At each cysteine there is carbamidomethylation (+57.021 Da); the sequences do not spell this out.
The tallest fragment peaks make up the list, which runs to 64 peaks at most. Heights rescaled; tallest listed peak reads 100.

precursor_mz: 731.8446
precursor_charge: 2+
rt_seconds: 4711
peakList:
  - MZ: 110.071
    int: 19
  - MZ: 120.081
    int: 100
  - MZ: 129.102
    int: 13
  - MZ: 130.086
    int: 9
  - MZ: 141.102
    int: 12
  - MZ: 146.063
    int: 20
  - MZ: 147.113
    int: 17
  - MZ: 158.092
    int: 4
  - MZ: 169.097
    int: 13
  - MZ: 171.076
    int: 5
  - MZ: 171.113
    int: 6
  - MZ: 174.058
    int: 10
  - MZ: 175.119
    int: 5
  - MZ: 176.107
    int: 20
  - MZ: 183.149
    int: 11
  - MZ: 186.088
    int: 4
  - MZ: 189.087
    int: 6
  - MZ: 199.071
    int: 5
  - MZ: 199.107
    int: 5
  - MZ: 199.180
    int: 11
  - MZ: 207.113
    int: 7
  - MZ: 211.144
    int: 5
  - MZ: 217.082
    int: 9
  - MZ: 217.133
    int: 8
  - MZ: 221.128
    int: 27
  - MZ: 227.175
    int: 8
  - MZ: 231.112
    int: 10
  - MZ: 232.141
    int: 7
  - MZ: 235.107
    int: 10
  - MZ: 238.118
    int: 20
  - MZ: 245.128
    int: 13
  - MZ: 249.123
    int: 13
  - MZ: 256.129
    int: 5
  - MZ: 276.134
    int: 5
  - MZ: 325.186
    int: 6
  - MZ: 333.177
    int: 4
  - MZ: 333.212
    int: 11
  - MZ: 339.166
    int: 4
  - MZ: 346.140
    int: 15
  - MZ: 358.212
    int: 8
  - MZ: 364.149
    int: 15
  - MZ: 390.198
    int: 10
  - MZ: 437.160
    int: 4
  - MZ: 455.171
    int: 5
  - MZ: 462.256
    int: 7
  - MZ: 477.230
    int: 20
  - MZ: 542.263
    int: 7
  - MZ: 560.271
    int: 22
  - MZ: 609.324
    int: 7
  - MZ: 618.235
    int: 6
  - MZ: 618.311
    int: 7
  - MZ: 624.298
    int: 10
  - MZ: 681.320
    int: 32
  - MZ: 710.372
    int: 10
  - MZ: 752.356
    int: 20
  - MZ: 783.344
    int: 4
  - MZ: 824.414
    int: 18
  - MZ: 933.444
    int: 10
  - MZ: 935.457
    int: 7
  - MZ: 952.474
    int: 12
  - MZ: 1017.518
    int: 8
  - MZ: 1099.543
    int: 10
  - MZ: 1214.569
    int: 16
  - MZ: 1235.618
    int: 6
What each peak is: 147.11 (y(1)) | 333.21 (y(3)) | 462.26 (y(4)) | 609.32 (y(5)) | 710.37 (y(6)) | 824.41 (y(7)) | 952.47 (y(8)) | 1099.54 (y(9)) | 1214.57 (y(10)) | 249.12 (b(2)) | 364.15 (b(3)) | 129.10 (y(1)-H2O) | 130.09 (y(1)-NH3) | 231.11 (b(2)-H2O) | 346.14 (b(3)-H2O) | 221.13 (a(2)) | 120.08 (immonium F)
ID: FTDFQNTFESVK
Probability: 99%
Modifications: none | Molecular formula: C67H95N15O22 | Monoisotopic mass: 1461.6776 Da | Precursor mass error: -2.0 ppm | Share of listed intensity explained: 40% | Cleavages seen: 9 of 11 | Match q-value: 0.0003 | Protein: Fatty acid synthase complex subunit beta (A0A0F7SU12) | Protein positions: 1460-1471 | Organism: Phaffia rhodozyma | Measured neutral mass: 1461.675 Da | Order not shown by the fragments: F1-T2, S10-V11

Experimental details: Organism(s): Phaffia rhodozyma. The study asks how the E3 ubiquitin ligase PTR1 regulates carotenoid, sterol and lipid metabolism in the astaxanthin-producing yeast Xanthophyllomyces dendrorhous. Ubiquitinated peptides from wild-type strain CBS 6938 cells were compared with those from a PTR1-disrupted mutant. Enzyme used for proteolysis: trypsin. Setup: Q Exactive HF-X, HCD.